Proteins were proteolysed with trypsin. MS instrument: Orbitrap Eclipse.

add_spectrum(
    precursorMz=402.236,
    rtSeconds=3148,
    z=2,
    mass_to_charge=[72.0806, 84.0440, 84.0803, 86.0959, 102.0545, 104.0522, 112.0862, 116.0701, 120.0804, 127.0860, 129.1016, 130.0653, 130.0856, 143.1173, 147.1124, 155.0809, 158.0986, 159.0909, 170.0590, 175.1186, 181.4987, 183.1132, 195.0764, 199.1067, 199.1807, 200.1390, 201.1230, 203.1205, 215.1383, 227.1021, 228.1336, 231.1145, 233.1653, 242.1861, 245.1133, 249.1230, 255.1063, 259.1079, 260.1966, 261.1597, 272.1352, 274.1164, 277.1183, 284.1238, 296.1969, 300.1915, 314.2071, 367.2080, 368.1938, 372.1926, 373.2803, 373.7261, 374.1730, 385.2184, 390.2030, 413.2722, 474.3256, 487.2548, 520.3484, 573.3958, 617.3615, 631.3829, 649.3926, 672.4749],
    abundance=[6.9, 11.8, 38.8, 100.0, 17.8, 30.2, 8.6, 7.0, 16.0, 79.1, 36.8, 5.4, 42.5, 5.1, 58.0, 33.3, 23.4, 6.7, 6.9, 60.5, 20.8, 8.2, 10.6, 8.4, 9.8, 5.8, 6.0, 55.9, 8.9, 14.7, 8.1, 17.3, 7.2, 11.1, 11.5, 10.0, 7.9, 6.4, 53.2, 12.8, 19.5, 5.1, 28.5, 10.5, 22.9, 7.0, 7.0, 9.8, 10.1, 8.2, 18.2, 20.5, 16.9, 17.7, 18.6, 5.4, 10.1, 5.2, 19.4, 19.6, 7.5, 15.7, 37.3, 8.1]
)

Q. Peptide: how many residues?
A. 7 residues long.

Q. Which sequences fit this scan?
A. GPEFLLK
Conf.: high
Close rivals: none close

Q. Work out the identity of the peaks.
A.
m/z 147.11: y(1)
m/z 260.20: y(2)
m/z 373.28: y(3)
m/z 520.35: y(4)
m/z 649.39: y(5)
m/z 373.73: y(6)++
m/z 155.08: b(2)
m/z 284.12: b(3)
m/z 129.10: y(1)-H2O
m/z 130.09: y(1)-NH3
m/z 242.19: y(2)-H2O
m/z 631.38: y(5)-H2O
m/z 127.09: a(2)
m/z 199.11: PE-CO internal
m/z 227.10: PE internal
m/z 233.17: FL-CO internal
m/z 249.12: EF-CO internal
m/z 259.11: EF-H2O internal
m/z 261.16: FL internal
m/z 277.12: EF internal
m/z 372.19: EFL-H2O internal
m/z 374.17: PEF internal
m/z 390.20: EFL internal
m/z 487.25: PEFL internal
m/z 84.04: E-H2O immonium
m/z 84.08: K-NH3 immonium
m/z 86.10: L/I immonium
m/z 102.05: E immonium
m/z 120.08: F immonium

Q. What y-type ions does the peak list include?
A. y1, y2, y3, y4, y5 and y6.

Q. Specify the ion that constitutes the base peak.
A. The m/z 86.0959 peak is L/I immonium, meaning the immonium ion of leucine or isoleucine.